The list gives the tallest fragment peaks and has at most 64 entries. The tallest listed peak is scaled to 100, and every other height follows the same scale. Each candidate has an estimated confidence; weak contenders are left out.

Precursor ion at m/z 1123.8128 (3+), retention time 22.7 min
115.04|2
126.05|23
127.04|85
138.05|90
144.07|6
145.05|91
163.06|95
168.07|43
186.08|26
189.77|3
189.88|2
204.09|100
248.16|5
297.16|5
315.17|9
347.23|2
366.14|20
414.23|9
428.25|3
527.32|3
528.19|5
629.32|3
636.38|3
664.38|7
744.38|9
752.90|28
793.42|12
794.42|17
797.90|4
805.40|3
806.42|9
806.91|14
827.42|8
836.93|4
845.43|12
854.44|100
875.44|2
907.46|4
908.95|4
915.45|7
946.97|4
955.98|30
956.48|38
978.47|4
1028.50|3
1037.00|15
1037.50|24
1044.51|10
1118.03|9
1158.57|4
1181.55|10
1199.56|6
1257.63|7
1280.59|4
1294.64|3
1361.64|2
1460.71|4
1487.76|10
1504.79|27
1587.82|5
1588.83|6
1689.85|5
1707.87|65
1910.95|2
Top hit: VSQVLHEGGHN(+1864.63)VTK (confidence 90%)
PTMs: an N-glycan of composition HexNAc2Hex9 on N11
Molecular formula: C134H221N23O76
Precursor mass error: +0.9 ppm
Bonds covered: 9 of 13
Annotated peaks: 138.05 (ox HexNAc fragment) | 144.07 (ox HexNAc fragment) | 168.07 (ox HexNAc-2H2O) | 186.08 (ox HexNAc-H2O) | 204.09 (ox HexNAc) | 248.16 (y2) | 297.16 (b3-18) | 315.17 (b3) | 347.23 (y3) | 366.14 (ox HexHexNAc) | 414.23 (b4) | 428.25 (SQVL internal) | 527.32 (b5) | 528.19 (ox Hex2HexNAc) | 629.32 (b12^2+) | 636.38 (a6) | 664.38 (b6) | 752.90 (Y0^2+) | 793.42 (b7) | 854.44 (Y1^2+) | 907.46 (b9) | 955.98 (Y2^2+) | 956.48 (Y2^2+ 13C) | 978.47 (y9) | 1037.00 (Y3^2+) | 1037.50 (Y3^2+ 13C) | 1044.51 (b10) | 1118.03 (Y4^2+) | 1158.57 (b11) | 1257.63 (b12) | 1504.79 (Y0) | 1707.87 (Y1) | 1910.95 (Y2)

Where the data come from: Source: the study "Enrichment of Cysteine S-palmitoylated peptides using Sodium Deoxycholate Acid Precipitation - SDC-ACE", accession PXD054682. Species listed for the study: Acyrthosiphon pisum and Mus musculus. Sample details: material: tissue membrane protein fraction (pooled TMT mix of six tissues); tmt channels: kidney, heart, brain, liver, brown adipose tissue, white adipose tissue (2 replicates each), tissue mixture; extract: SDC-ACE enriched de-palmitoylated peptides; method: TMTpro labelling, high pH RP fractionation, Orbitrap Exploris 480, HCD; fraction: high pH fraction 03. enzyme=trypsin. Fragmentation: HCD.